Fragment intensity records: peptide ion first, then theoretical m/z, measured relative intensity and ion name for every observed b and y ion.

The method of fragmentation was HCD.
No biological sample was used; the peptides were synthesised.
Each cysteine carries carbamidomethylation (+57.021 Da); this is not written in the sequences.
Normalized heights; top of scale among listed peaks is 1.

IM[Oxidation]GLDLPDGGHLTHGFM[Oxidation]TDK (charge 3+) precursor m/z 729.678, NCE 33
147.113	0.207 [y1]
261.127	1.000 [b2]
262.140	0.101 [y2]
318.148	0.468 [b3]
363.187	0.147 [y3]
510.223	0.067 [y4]
546.259	0.117 [b5]
601.785	0.044 [y10^2+]
658.806	0.316 [y12^2+]
714.313	0.187 [y6]
716.320	0.094 [y13^2+]
764.846	0.747 [y14^2+]
821.388	0.187 [y15^2+]
851.372	0.165 [y7]
878.902	0.182 [y16^2+]
928.444	0.055 [b9]
952.419	0.213 [y8]
963.954	0.187 [y18^2+]
1037.472	0.037 [y19^2+]
1065.503	0.124 [y9]
1202.562	0.078 [y10]
1316.605	0.092 [y12]
1431.632	0.048 [y13]
1528.685	0.240 [y14]

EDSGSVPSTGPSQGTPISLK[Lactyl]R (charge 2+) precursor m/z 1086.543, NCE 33
175.119	0.241 [y1]
375.235	0.081 [y2]
476.162	0.079 [b5]
488.319	0.076 [y3]
575.351	0.207 [y4]
656.865	0.053 [y12^2+]
707.388	0.054 [y13^2+]
785.488	0.426 [y6]
799.431	0.483 [y15^2+]
943.557	0.307 [y8]
1014.437	0.060 [b11]
1022.021	0.067 [y20^2+]
1071.616	0.049 [y9]
1255.700	0.246 [y11]
1312.722	0.376 [y12]
1413.770	0.136 [y13]
1500.802	0.115 [y14]
1597.854	1.000 [y15]

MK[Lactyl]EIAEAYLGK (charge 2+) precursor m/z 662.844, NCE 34
147.113	0.291 [y1]
204.134	0.645 [y2]
317.218	0.591 [y3]
332.164	0.938 [b2]
461.206	0.676 [b3]
480.282	0.355 [y4]
551.319	0.357 [y5]
574.291	0.063 [b4]
597.324	0.046 [y10^2+]
680.361	0.250 [y6]
751.398	0.621 [y7]
845.407	0.063 [b7]
864.483	0.583 [y8]
993.525	1.000 [y9]
1008.471	0.078 [b8]
1193.641	0.136 [y10]

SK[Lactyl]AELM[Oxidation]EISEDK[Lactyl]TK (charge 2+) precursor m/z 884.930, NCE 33
147.113	0.180 [y1]
248.160	0.104 [y2]
288.155	1.000 [b2]
359.193	0.721 [b3]
448.277	0.235 [y3]
488.235	0.232 [b4]
563.304	0.222 [y4]
692.346	0.126 [y5]
779.378	0.781 [y6]
877.397	0.116 [b7]
892.462	0.333 [y7]
1021.505	0.348 [y8]
1168.540	0.270 [y9]
1281.624	0.208 [y10]
1410.667	0.192 [y11]
1481.704	0.291 [y12]

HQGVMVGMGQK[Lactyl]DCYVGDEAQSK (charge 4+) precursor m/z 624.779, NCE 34
147.113	0.027 [y1]
181.605	0.005 [y3^2+]
234.145	0.096 [y2]
266.125	0.112 [b2]
323.146	0.011 [b3]
339.159	0.004 [y6^2+]
362.203	0.068 [y3]
417.204	0.042 [y8^2+]
422.215	0.054 [b4]
433.241	0.142 [y4]
491.217	0.009 [y12^3+]
513.236	0.006 [b10^2+]
562.283	0.177 [y5]
588.262	0.043 [b15^3+]
613.294	0.004 [b11^2+]
677.310	0.143 [y6]
712.305	0.004 [b19^3+]
734.332	1.000 [y7]
800.351	0.042 [y13^2+]
833.400	0.289 [y8]
996.463	0.034 [y9]

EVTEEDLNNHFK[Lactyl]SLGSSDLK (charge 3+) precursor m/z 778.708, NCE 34
147.113	0.654 [y1]
229.118	0.604 [b2]
260.197	1.000 [y2]
330.166	0.123 [b3]
375.224	0.085 [y3]
462.256	0.153 [y4]
549.288	0.187 [y5]
606.309	0.550 [y6]
645.838	0.196 [y11^2+]
702.859	0.092 [y12^2+]
719.393	0.229 [y7]
759.881	0.235 [y13^2+]
806.425	0.690 [y8]
816.423	0.434 [y14^2+]
873.936	0.533 [y15^2+]
938.458	0.537 [y16^2+]
1002.979	0.257 [y17^2+]
1006.542	0.467 [y9]
1053.503	0.587 [y18^2+]
1153.610	0.483 [y10]
1290.669	0.311 [y11]
1404.712	0.128 [y12]
1518.755	0.106 [y13]

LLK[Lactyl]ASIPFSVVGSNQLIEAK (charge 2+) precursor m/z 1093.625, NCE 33
147.113	0.043 [y1]
218.150	0.084 [y2]
227.175	0.120 [b2]
347.193	0.074 [y3]
427.292	0.489 [b3]
460.277	0.063 [y4]
498.329	0.152 [b4]
573.361	0.057 [y5]
585.361	0.115 [b5]
698.445	0.030 [b6]
701.419	0.040 [y6]
815.462	0.071 [y7]
902.494	0.066 [y8]
959.516	0.269 [y9]
1058.584	0.150 [y10]
1157.652	0.072 [y11]
1244.684	0.088 [y12]
1391.753	0.035 [y13]
1488.806	1.000 [y14]
1601.890	0.034 [y15]
1688.922	0.026 [y16]
1759.959	0.042 [y17]

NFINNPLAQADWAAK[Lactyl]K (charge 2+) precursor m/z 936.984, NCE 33
147.113	0.142 [y1]
262.119	0.776 [b2]
347.229	0.413 [y2]
375.203	0.597 [b3]
418.266	0.354 [y3]
489.246	0.118 [b4]
489.303	0.272 [y4]
603.289	0.105 [b5]
635.843	0.116 [y11^2+]
675.382	0.429 [y5]
790.409	0.250 [y6]
861.446	0.362 [y7]
989.505	0.381 [y8]
1060.542	0.509 [y9]
1173.626	0.135 [y10]
1270.679	1.000 [y11]
1384.722	0.205 [y12]
1498.765	0.238 [y13]
1611.849	0.046 [y14]

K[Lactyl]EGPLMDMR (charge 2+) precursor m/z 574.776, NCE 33
175.119	0.576 [y1]
306.159	0.628 [y2]
330.166	0.146 [b2]
381.685	0.041 [y6^2+]
387.187	0.141 [b3]
421.186	0.066 [y3]
552.227	0.076 [y4]
665.311	0.055 [y5]
762.364	0.222 [y6]
819.385	1.000 [y7]
948.428	0.273 [y8]

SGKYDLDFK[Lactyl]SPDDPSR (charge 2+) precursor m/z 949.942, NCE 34
175.119	0.141 [y1]
273.156	0.069 [b3]
359.204	1.000 [y3]
436.219	0.158 [b4]
474.231	0.131 [y4]
551.246	0.118 [b5]
589.258	0.011 [y5]
664.330	0.073 [b6]
686.310	0.174 [y6]
773.342	0.210 [y7]
779.357	0.066 [b7]
877.915	0.011 [y14^2+]
926.425	0.025 [b8]
973.458	0.137 [y8]
1120.527	0.226 [y9]
1126.542	0.061 [b9]
1213.573	0.020 [b10]
1235.554	0.186 [y10]
1348.638	0.123 [y11]
1463.665	0.138 [y12]
1540.680	0.025 [b13]
1626.728	0.110 [y13]

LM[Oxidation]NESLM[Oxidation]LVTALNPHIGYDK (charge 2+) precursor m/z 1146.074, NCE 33
147.113	0.065 [y1]
261.127	0.337 [b2]
262.140	0.094 [y2]
375.170	0.154 [b3]
425.203	0.031 [y3]
482.225	0.474 [y4]
504.212	0.145 [b4]
591.244	0.108 [b5]
595.309	0.365 [y5]
704.328	0.068 [b6]
732.367	0.215 [y6]
829.420	1.000 [y7]
851.364	0.057 [b7]
943.463	0.200 [y8]
1056.547	0.197 [y9]
1063.516	0.022 [b9]
1127.584	0.222 [y10]
1228.632	0.525 [y11]
1327.700	0.315 [y12]
1440.785	0.204 [y13]
1587.820	0.065 [y14]
1700.904	0.021 [y15]
1787.936	0.040 [y16]

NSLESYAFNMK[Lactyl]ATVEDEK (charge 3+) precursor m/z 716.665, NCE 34
147.113	0.138 [y1]
202.082	0.258 [b2]
276.155	0.294 [y2]
315.166	0.299 [b3]
391.182	0.240 [y3]
444.209	0.082 [b4]
496.251	0.021 [y8^2+]
520.225	0.389 [y4]
531.241	0.031 [b5]
619.293	0.274 [y5]
694.304	0.035 [b6]
720.341	0.479 [y6]
765.341	0.083 [b7]
765.351	0.083 [b13^2+]
791.378	1.000 [y7]
912.410	0.035 [b8]
991.494	0.398 [y8]
1026.453	0.031 [b9]
1122.535	0.159 [y9]
1157.493	0.071 [b10]
1236.578	0.115 [y10]
1383.646	0.075 [y11]